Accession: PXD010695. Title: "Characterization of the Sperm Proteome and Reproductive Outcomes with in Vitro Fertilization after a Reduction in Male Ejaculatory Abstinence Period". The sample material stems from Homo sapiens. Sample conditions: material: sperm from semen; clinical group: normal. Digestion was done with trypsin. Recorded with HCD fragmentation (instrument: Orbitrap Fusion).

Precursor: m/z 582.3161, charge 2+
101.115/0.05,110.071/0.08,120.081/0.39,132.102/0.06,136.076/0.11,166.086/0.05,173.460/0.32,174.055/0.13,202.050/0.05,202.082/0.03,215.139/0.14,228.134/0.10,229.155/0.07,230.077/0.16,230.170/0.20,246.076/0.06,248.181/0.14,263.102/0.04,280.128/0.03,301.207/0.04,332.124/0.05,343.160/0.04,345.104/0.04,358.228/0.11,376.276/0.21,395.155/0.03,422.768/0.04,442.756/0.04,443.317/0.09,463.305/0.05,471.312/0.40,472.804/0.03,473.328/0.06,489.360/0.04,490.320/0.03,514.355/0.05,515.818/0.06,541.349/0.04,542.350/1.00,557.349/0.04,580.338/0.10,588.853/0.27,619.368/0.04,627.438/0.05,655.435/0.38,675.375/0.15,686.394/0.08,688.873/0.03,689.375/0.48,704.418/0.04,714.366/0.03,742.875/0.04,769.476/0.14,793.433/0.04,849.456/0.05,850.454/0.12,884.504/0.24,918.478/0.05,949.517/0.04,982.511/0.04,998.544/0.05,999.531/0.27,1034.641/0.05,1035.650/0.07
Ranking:
1. (+229.16)-AGIALNDNF (very strong)
Modified residues: a TMT 6/10/11-plex tag on the N-terminus
Theoretical neutral mass: 1162.6185 Da
Share of listed intensity explained: 44%
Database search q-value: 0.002
Protein match: Glyceraldehyde-3-phosphate dehydrogenase, testis-specific (GAPDHS, O14556)
Protein positions: 371-379
Observed mass: 1162.618 Da
Residues whose order the peaks leave open: none
Fragment matches: immonium F = 120.081; y1 = 166.086; intact tag = 230.170; y2-17 = 263.102; y2 = 280.128; b1 = 301.207; internal LND = 343.160; b2 = 358.228; y3 = 395.155; a3 = 443.317; b3 = 471.312; a4 = 514.355; b4 = 542.350; a5 = 627.438; b5 = 655.435; b6 = 769.476; b7 = 884.504; b8 = 998.544